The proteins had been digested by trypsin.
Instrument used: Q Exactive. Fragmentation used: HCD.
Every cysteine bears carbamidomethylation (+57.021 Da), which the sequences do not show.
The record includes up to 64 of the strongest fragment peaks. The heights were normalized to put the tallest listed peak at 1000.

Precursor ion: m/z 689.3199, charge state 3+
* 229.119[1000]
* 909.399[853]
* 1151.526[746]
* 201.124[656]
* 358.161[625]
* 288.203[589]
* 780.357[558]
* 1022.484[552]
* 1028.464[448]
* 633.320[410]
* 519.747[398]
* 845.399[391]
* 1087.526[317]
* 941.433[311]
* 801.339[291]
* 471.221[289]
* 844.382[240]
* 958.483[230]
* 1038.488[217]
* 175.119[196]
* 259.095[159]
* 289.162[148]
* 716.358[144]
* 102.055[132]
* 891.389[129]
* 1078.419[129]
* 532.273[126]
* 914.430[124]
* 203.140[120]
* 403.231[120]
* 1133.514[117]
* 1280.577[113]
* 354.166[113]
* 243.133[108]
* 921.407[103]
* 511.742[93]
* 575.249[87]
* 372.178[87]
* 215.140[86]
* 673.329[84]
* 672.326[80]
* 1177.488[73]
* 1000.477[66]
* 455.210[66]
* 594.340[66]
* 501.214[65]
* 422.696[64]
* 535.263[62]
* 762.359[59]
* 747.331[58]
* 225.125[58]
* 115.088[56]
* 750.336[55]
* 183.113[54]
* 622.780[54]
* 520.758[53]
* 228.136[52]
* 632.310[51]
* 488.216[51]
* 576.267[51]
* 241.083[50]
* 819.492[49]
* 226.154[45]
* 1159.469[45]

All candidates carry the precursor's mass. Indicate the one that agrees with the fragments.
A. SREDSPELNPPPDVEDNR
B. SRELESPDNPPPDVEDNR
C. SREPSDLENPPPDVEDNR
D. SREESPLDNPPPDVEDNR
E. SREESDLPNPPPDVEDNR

The answer is SREDSPELNPPPDVEDNR, option A. How many b and y ions does each candidate match? 16 for A, 12 for B, 12 for C, 12 for D and 12 for E.

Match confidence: 0.99
Annotation:
175.12,y1 +R
289.16,y2 +N
632.31,y5 +VED
747.33,y6 +D
844.38,y7 +P
422.70,y7(2+)
941.43,y8 +P
471.22,y8(2+)
1038.49,y9 +P
519.75,y9(2+)
633.32,y11(2+) +LN
488.22,b4
575.25,b5 +S
801.34,b7 +PE
914.43,b8 +L
1028.46,b9 +N
1000.48,a9
102.06,immonium E
Probable second peptide in the scan: VEELEM[+15.9949]TEDIR (2+, m/z 690.32): b2 229.12, y2 288.20, b3 358.16, y3 403.23, y4 532.27, y6 780.36, y7 909.40, y8 1022.48, y9 1151.53, y10 1280.58